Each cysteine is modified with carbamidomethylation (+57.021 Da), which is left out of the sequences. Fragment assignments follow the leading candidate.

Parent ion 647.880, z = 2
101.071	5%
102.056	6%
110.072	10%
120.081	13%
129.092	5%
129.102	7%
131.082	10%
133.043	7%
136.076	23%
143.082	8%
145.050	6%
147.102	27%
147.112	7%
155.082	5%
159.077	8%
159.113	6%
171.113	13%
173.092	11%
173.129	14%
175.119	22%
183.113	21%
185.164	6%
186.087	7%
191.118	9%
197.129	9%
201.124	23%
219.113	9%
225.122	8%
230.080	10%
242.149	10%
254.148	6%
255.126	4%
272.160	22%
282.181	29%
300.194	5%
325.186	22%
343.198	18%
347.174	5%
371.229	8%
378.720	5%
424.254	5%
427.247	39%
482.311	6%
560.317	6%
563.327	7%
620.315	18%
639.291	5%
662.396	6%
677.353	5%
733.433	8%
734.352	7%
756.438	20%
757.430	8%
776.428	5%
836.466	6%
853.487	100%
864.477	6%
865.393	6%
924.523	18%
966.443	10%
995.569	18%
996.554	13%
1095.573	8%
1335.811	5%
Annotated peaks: 175.119 -> y1, 560.317 -> y5, 756.438 -> y7, 378.720 -> y7(2+), 853.487 -> y8, 427.247 -> y8(2+), 924.523 -> y9, 995.569 -> y10, 201.124 -> b2, 300.194 -> b3, 371.229 -> b4, 836.466 -> y8-NH3, 183.113 -> b2-H2O, 282.181 -> b3-H2O, 424.254 -> b5-H2O, 173.129 -> a2, 143.082 -> int(AA), 171.113 -> int(VA), 186.087 -> int(AN), 197.129 -> int(PV), 242.149 -> int(VAA), 254.148 -> int(TVA-H2O), 272.160 -> int(TVA), 343.198 -> int(TVAA)
Proposed sequence: VTVAAPPVSLANR
Assignment confidence: confident, 99%
Molecular formula: C57H99N17O17
Monoisotopic mass: 1293.7405 Da
Matched intensity: 55%
Cleavages seen: 7 of 12
Source protein: Uncharacterized protein (CHLRE_05g244500v5, A0A2K3DS90)
Residues: 1712-1724

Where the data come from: Species of origin: Chlamydomonas reinhardtii. Conditions of this sample: strain: 21gr (CC-1690, mt+); genotype: wild type; material: cilia. Digestion enzyme: trypsin. Note that the data were acquired on Q Exactive HF with HCD fragmentation.